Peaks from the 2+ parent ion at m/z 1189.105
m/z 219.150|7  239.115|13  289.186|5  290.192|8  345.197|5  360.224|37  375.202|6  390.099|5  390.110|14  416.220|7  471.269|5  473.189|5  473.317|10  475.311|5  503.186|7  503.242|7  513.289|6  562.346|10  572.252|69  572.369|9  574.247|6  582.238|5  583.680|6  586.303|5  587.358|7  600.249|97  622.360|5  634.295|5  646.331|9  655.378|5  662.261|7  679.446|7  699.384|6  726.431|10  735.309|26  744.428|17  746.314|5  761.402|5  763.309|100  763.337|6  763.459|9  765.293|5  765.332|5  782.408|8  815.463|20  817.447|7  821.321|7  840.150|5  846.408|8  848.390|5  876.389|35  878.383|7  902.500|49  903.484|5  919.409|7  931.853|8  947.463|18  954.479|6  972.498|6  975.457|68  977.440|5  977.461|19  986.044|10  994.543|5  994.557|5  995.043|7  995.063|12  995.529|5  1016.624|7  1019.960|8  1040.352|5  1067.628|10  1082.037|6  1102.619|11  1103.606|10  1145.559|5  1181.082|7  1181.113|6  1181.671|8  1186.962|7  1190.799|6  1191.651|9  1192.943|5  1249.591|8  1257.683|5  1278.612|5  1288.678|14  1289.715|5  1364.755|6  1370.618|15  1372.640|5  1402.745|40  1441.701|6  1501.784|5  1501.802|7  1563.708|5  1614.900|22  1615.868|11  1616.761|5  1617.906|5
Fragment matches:
289.186  y3 +AAK
360.224  y4 +A
473.317  y5 +I
572.369  y6 +V
744.428  y8 +GD
815.463  y9 +A
902.500  y10 +S
1102.619  y12 +SI
1402.745  y15 +NVS
1501.802  y16 +V
1614.900  y17 +L
994.557  y20^2+ +PIY
239.115  b2 +TH
390.110  b3 +C[Trioxidation]
600.249  b5 +PI
763.309  b6 +Y
876.389  b7 +L
975.457  b8 +V
986.044  y20-17^2+
582.238  b5-18
1616.761  b15-17
572.252  a5
735.309  a6
947.463  a8
995.063  y20^2+ isotope
Peptide matches:
#1 THC[Trioxidation]PIYLVNVSSISAGDVIAAAK (90%)
Modifications: trioxidation on C3
Chemical formula: C103H169N27O35S
Protein: Dihydropyrimidinase-related protein 5 (DPYSL5, Q9BPU6)
Protein positions: 239-261
Taxon: Homo sapiens
Observed mass: 2376.195 Da
Residues whose order the peaks leave open: T1-H2, P4-I5, N9-S11, S12-I13, G16-D17, A21-K23

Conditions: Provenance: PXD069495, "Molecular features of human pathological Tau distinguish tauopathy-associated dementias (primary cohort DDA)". Species of origin: Homo sapiens. Sample details: material: cerebral cortex; clinical group: chronic traumatic encephalopathy; extract: sarkosyl-insoluble fraction. Digested with trypsin. These spectra were measured on timsTOF Pro.